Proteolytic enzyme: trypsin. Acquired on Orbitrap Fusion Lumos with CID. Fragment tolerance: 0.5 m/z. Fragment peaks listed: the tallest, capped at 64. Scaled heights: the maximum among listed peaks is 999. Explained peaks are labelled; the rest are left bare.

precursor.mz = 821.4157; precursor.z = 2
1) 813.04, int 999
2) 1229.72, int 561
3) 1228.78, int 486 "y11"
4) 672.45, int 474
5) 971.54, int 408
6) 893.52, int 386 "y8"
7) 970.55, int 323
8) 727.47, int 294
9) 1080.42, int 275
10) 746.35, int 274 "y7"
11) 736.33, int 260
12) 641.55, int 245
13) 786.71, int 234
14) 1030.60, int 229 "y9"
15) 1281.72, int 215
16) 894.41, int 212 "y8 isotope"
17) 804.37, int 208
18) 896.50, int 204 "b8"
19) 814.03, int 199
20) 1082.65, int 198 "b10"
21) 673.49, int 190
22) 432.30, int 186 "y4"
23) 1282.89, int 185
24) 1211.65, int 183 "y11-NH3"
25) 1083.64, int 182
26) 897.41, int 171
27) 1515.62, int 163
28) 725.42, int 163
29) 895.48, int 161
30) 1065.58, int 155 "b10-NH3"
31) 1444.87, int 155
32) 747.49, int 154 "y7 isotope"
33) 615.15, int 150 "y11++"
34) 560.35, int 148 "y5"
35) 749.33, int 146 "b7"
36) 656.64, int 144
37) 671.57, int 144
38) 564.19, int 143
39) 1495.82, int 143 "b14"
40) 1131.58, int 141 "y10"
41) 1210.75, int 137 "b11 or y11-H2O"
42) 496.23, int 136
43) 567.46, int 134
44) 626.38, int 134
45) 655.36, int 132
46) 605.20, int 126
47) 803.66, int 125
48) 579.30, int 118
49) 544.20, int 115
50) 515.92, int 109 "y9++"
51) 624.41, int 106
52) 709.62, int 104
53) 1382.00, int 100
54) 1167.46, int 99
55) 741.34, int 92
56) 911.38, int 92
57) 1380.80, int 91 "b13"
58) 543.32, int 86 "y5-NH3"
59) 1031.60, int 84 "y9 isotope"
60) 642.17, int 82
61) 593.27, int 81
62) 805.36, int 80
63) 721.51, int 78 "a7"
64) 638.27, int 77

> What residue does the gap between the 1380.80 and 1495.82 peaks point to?
That is a gap of 115.02, so it matches aspartate (D) (residue mass 115.03).

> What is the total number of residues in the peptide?
15 residues long.

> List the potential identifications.
- AVENPTHFSVQGIDK (prob. 0.99)

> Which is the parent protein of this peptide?
Large ribosomal subunit protein uL6 (rplF, U1G9S0), residues 126 to 140.